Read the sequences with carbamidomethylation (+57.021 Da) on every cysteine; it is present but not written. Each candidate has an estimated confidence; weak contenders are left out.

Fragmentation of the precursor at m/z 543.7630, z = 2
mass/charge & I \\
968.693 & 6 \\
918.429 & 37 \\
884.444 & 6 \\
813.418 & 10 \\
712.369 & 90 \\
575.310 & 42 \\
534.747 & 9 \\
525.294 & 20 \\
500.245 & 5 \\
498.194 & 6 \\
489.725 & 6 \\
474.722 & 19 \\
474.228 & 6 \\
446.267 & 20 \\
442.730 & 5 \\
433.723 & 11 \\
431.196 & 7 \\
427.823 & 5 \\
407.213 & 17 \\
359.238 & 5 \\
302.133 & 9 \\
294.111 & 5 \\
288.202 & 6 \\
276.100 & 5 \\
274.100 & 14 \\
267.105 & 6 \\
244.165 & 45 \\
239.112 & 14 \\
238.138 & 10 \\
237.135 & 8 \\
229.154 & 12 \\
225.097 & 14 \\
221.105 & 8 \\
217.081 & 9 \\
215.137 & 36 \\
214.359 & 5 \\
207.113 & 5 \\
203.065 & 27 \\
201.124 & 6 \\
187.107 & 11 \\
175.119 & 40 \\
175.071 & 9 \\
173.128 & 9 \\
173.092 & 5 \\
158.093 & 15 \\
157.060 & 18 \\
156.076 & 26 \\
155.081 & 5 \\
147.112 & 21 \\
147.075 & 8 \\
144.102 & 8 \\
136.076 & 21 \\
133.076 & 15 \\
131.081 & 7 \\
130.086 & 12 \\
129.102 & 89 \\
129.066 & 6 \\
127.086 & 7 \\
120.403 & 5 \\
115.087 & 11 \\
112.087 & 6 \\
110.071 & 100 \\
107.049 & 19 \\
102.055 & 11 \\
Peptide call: SDATHESALR
Reliability: secure, 99%
Modifications: none; Calculated mass: 1085.5102 Da; Precursor mass error: +1.2 ppm; Explained intensity: 46%; Backbone bonds with an ion: 9 of 9; Protein: tRNA (guanine(26)-N(2))-dimethyltransferase (DASC09_043980, A0AAV5QQK5); Neutral mass: 1085.511 Da
Assigned peaks:
- 102.055: imm(E)
- 110.071: imm(H)
- 112.087: imm(R-NH3)
- 155.081: AT-H2O internal
- 158.093: y1-NH3
- 173.092: AT internal
- 175.071: a2
- 175.119: y1
- 203.065: b2
- 217.081: ES internal
- 239.112: TH internal
- 267.105: HE internal
- 274.100: b3
- 288.202: y2
- 359.238: y3
- 407.213: y7 2+
- 433.723: y8-H2O 2+
- 442.730: y8 2+
- 446.267: y4
- 500.245: y9 2+
- 534.747: prec-H2O 2+
- 575.310: y5
- 712.369: y6
- 813.418: y7
- 884.444: y8

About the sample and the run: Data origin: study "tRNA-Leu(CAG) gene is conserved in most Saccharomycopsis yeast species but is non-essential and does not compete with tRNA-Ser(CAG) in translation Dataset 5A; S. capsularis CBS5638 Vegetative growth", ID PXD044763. Sample organism: Saccharomycopsis capsularis. The sample: strain: CBS5638; material: cells; time: 3 days (vegetative growth); medium: YPD agar. Proteins were subjected to digestion with trypsin. Instrument | Q Exactive. Note that fragments of known charge are reported as if singly charged.